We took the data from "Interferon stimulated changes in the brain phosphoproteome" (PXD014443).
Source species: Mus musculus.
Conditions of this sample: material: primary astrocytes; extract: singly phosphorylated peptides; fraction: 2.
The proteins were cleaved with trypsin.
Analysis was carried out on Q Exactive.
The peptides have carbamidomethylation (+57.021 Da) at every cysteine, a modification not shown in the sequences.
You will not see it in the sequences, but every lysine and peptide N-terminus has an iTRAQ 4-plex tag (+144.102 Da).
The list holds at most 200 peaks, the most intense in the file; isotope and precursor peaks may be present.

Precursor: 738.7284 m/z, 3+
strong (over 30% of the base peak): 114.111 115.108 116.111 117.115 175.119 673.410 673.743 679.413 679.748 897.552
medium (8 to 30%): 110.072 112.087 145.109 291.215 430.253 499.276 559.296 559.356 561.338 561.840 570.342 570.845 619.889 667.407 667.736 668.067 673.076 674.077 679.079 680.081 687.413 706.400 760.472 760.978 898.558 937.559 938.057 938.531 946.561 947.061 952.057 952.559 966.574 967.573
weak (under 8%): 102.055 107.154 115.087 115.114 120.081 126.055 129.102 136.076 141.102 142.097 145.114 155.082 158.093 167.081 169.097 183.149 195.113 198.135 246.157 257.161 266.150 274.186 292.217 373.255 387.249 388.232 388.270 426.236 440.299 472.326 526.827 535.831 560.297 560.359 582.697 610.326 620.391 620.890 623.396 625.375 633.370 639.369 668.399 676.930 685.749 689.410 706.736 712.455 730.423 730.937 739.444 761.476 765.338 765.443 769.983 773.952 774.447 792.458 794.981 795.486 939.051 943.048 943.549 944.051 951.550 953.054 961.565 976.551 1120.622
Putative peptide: ERS[Phospho]PALKS[Phospho]PLQSVVVR
Probability: 0.99
PTMs: phosphorylation on S3 and phosphorylation on S8
Precursor error: +2.5 ppm
Bond coverage: 9 of 15
Species: Mus musculus
Observed mass: 2213.163 Da
Order taken from the database: E1-R2, S3-A5, L6-S8, P9-L10
Fragment matches: 102.055: imm E, 112.087: imm R-NH3, 114.111: reporter, 115.108: reporter, 115.114: reporter, 116.111: reporter, 117.115: reporter, 145.109: cleaved tag, 158.093: y1-NH3, 175.119: y1, 246.157: a1, 257.161: y2-NH3, 274.186: y2, 373.255: y3, 426.236: internal PLQS, 430.253: b2, 472.326: y4, 499.276: b3-H3PO4, 526.827: b7-H3PO4^2, 559.356: y5, 560.359: y5 M+1, 610.326: b8-H3PO4^2, 619.889: y10-H3PO4^2, 620.391: y10-H3PO4^2 M+1, 620.890: y10-H3PO4^2 M+2, 687.413: y6, 760.472: y13-H3PO4^2, 760.978: y13-H3PO4^2 M+1, 761.476: y13-H3PO4^2 M+2, 765.338: b5, 897.552: y8, 898.558: y8 M+1, 966.574: y9-H3PO4, 967.573: y9-H3PO4 M+1